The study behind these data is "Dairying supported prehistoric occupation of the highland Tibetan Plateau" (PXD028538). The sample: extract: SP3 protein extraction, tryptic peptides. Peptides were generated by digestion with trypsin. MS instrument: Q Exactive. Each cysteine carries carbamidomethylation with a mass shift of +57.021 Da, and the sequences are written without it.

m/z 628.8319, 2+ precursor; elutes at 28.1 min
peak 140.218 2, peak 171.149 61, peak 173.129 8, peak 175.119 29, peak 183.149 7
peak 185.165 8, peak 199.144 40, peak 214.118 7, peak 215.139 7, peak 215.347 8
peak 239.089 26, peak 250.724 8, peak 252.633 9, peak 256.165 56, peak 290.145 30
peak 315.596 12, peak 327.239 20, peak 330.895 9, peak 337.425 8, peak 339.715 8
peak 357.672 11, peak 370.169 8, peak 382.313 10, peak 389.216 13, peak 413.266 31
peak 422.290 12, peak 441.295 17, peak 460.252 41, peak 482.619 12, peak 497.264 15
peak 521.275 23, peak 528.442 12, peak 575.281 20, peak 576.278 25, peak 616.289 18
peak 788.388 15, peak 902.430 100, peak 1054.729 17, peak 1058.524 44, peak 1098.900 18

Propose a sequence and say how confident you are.
VVGVGGGGVN(+0.98)AVN(+0.98)R - firm

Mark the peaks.
175.119 is y1+ +R; 290.145 is y2+ +N(+0.98); 389.216 is y3+ +V; 460.252 is y4+ +A; 575.281 is y5+ +N(+0.98); 788.388 is y8+ +GGV; 902.430 is y10+ +GG; 1058.524 is y12+ +GV; 199.144 is b2+ +VV; 256.165 is b3+ +G; 357.672 is y7-NH3++; 171.149 is a2+; 214.118 is GVG internal

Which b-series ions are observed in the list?
b2 and b3.

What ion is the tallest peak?
The peak at m/z 902.430 belongs to y10+, i.e. the last 10 residues (GGGGVNAVNR), charge 1+.

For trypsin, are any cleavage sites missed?
It has none.